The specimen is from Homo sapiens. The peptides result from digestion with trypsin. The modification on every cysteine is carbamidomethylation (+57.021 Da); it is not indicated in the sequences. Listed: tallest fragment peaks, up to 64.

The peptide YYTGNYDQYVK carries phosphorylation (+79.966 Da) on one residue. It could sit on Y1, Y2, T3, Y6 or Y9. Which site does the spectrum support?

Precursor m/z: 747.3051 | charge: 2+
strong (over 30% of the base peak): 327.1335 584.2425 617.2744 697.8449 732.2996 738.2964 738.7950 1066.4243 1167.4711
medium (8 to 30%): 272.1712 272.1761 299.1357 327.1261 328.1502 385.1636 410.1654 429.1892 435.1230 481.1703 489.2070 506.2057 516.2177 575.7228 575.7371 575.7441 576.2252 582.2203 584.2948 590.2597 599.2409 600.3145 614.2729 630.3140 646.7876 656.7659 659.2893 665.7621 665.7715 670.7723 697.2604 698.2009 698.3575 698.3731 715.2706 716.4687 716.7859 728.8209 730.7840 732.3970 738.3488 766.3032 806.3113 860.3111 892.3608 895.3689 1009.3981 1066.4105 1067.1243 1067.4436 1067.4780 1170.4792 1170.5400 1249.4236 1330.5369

Modified at Y9: YYTGNYDQY(ph)VK. What is seen for y3 at 489.2070, y4 at 617.2744 and y5 at 732.2996 fits Y9 and does not fit Y6. The evidence from y4 at 617.2744, y5 at 732.2996 and y8 at 1066.4243 fits Y9 and not T3. A modification at Y9 accounts for y5 at 732.2996, y8 at 1066.4243 and y9 at 1167.4711, whereas one at Y2 does not.

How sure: 0.99
Peak annotations: 489.2070 (y3), 617.2744 (y4), 732.2996 (y5), 895.3689 (y6), 1009.3981 (y7), 1066.4243 (y8), 1167.4711 (y9), 584.2425 (y9^2), 1330.5369 (y10), 665.7715 (y10^2), 327.1335 (b2), 599.2409 (b5), 715.2706 (y5-NH3), 575.7228 (y9-NH3^2), 656.7659 (y10-H2O^2), 410.1654 (b3-H2O), 582.2203 (b5-NH3), 860.3111 (b7-NH3), 299.1357 (a2), 738.2964 (precursor-H2O^2), 738.7950 (precursor-NH3^2), 576.2252 (y9-NH3^2 iso1)